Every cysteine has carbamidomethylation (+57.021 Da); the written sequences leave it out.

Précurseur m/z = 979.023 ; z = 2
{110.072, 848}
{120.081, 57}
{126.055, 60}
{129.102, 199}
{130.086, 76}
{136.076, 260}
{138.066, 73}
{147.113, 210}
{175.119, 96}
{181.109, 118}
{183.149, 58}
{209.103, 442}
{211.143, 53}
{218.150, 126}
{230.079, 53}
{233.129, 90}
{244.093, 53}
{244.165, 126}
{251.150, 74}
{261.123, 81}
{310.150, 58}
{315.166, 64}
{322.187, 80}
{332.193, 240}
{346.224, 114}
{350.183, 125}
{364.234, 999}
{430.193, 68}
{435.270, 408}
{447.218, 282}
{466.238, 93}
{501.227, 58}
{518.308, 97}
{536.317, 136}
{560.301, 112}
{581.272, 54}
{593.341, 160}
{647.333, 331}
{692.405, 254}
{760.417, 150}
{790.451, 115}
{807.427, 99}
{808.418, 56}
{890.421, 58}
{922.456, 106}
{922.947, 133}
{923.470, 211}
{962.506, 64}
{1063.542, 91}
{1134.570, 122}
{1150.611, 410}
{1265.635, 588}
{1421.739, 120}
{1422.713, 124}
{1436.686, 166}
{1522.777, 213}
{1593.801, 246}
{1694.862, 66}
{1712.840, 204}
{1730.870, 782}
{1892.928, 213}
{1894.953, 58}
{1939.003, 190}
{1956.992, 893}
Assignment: ILHATGVN(deam)GGIYLSIDNAK
Assignment confidence: near certain
Modifications: deamidation on N8 | Elemental formula: C87H141N23O28 | Monoisotopic mass: 1956.0316 Da | Backbone bonds with an ion: 15 of 18 | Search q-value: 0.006
Peak identities: 110.072 = immonium H, 129.102 = y1-H2O, 130.086 = y1-NH3, 136.076 = immonium Y, 147.113 = y1, 181.109 = int HA-CO, 209.103 = int HA, 218.150 = y2, 230.079 = int DN, 251.150 = int LH, 310.150 = int HAT, 315.166 = y3-NH3, 322.187 = int LHA, 332.193 = y3, 346.224 = b3-H2O, 364.234 = b3, 430.193 = y4-NH3, 435.270 = b4, 447.218 = y4, 518.308 = b5-H2O, 536.317 = b5, 560.301 = y5, 593.341 = b6, 647.333 = y6, 692.405 = b7, 760.417 = y7, 807.427 = b8, 923.470 = y8, 1150.611 = y11, 1265.635 = y12, 1421.739 = y14, 1522.777 = y15, 1593.801 = y16, 1712.840 = y17-H2O, 1730.870 = y17

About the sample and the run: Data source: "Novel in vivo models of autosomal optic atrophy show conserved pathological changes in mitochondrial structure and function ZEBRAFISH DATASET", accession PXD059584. Sample: Danio rerio. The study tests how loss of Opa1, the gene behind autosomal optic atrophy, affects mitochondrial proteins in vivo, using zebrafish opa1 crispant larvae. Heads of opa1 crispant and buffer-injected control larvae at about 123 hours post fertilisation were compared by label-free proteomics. Sample conditions: material: larval heads. Digested with trypsin. Spectra from Q Exactive. Fragment peaks have been charge-reduced to 1+ wherever their charge could be determined.